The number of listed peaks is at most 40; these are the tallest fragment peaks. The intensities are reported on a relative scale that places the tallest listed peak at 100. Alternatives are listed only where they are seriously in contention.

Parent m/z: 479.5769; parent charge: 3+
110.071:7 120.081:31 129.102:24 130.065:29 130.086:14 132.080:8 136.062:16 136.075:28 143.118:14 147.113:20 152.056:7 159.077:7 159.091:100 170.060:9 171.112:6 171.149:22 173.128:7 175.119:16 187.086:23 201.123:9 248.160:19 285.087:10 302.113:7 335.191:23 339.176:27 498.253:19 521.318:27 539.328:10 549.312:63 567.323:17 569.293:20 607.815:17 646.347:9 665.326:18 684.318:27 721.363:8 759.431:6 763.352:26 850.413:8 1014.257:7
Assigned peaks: 129.10 [y1-H2O]; 130.09 [y1-NH3]; 136.08 [imm(Y)]; 147.11 [y1]; 159.09 [imm(W)]; 248.16 [y2]; 302.11 [int. WD]; 335.19 [y3]; 339.18 [b3-H2O]; 498.25 [y4]; 539.33 [a5]; 549.31 [b5-H2O]; 567.32 [b5]; 569.29 [y5]; 684.32 [y6]; 850.41 [b7-H2O]
Assignment: EARPLWDAYSTK (confidence 99%)
Modified residues: none | Elemental formula: C65H97N17O20 | Monoisotopic mass: 1435.7096 Da | Error: -0.5 ppm | Share of listed intensity explained: 56% | Bonds covered: 7 of 11 | Protein: Membrane alanine aminopeptidase (CCNA_01202, A0A0H3C5Y0) | Residues: 368-379 | Species: Caulobacter vibrioides | Order taken from the database: E1-L5

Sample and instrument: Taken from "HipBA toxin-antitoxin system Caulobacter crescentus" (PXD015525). The analysed material came from Caulobacter vibrioides NA1000. Sample details: strain: NA1000; material: cells; genotype: wild type; time: exponential phase; medium: PYE; extract: SCX fraction, IMAC phosphopeptide enrichment. Digestion of the proteins employed trypsin. For these measurements the instrument was Q Exactive and fragmentation was done by HCD.